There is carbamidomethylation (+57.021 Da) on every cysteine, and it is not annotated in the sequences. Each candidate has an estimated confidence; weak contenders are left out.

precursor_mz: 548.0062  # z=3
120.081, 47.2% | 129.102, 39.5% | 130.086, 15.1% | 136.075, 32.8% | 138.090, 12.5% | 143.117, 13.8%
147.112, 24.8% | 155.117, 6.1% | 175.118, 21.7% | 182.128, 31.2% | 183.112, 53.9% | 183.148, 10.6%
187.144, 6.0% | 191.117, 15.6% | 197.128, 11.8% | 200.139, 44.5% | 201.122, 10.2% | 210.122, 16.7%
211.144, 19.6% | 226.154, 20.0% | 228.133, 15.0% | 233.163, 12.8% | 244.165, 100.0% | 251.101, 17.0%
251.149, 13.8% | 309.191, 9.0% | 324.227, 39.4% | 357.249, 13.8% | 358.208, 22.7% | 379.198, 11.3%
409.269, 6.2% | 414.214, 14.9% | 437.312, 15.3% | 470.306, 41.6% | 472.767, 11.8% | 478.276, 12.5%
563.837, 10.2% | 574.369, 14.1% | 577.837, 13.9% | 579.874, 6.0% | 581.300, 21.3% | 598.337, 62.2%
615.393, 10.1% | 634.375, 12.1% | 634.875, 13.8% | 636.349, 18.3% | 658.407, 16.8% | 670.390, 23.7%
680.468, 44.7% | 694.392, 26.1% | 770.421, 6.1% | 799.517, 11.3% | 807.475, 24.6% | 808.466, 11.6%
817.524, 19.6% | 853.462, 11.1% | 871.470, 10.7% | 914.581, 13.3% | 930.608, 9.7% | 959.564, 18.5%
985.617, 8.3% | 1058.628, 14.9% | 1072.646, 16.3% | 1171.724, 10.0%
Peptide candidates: {"QVVSAGGLLHPILLPK": "secure"}
Modified residues: none; Formula: C77H132N20O19; Share of listed intensity explained: 44%; Backbone bonds with an ion: 8 of 15; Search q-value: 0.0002; Order taken from the database: Q1-V2, S4-L8, P11-L13
Peak identities:
mz,ion
129.102,y1-H2O
130.086,y1-NH3
147.112,y1
200.139,a2
210.122,b2-H2O
226.154,y2-H2O
228.133,b2
244.165,y2
309.191,b3-H2O
324.227,internal PIL
357.249,y3
409.269,y7++
437.312,internal PILL
472.767,b10-H2O++
577.837,b12-H2O++
581.300,b7-H2O
634.375,b13-H2O++
634.875,b13-NH3++
658.407,y13++
680.468,y6
694.392,b8-H2O
807.475,b9-H2O
817.524,y7
930.608,y8

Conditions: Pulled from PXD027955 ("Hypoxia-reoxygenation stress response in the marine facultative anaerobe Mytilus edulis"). Sample source (organism): Mytilus edulis. Sample details: material: digestive gland mitochondria; extract: phosphoprotein enrichment; treatment: hypoxia-reoxygenation (10 min anoxia, 15 min reoxygenation). The proteins had been digested by trypsin. The mass spectrometer was Q Exactive.